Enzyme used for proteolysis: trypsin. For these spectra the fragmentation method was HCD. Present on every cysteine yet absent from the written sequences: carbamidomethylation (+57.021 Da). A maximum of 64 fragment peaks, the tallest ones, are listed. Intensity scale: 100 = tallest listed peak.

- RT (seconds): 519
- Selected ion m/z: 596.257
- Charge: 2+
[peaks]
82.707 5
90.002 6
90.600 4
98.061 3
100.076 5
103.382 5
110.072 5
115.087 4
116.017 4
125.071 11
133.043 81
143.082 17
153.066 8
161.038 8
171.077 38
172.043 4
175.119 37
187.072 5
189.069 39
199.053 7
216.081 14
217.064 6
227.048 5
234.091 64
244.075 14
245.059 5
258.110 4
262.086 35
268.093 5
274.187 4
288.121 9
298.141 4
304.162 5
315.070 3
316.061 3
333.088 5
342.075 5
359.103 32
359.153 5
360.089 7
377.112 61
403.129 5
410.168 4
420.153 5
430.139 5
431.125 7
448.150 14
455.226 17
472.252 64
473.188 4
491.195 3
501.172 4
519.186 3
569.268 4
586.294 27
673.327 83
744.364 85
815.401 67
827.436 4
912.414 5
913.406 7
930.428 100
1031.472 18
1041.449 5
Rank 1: CTDAASNPAER, very high
Mods: only the fixed ones
Molecular formula: C45H74N16O20S
Share of listed intensity explained: 78%
Bond coverage: 9 of 10
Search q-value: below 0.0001
Neutral mass: 1190.499 Da
Order taken from the database: P8-A9
Fragment annotation: 930.428 y9+, 744.364 y7+, 673.327 y6+, 133.043 a1+, 815.401 y8+, 472.252 y4+, 234.091 a2+, 377.112 b3+, 175.119 y1+, 262.086 b2+, 359.103 b3-H2O+, 586.294 y5+, 1031.472 y10+, 143.082 int AA, 455.226 y4-NH3+, 448.150 b4+, 244.075 b2-H2O+, 288.121 int TDA, 913.406 y9-NH3+, 187.072 int DA, 912.414 y9-H2O+, 430.139 b4-H2O+, 420.153 a4+, 304.162 y2+, 298.141 int PAE, 569.268 y5-NH3+, 115.087 int AA-CO, 258.110 int DAA, 501.172 b5-H2O+, 519.186 b5+, 491.195 a5+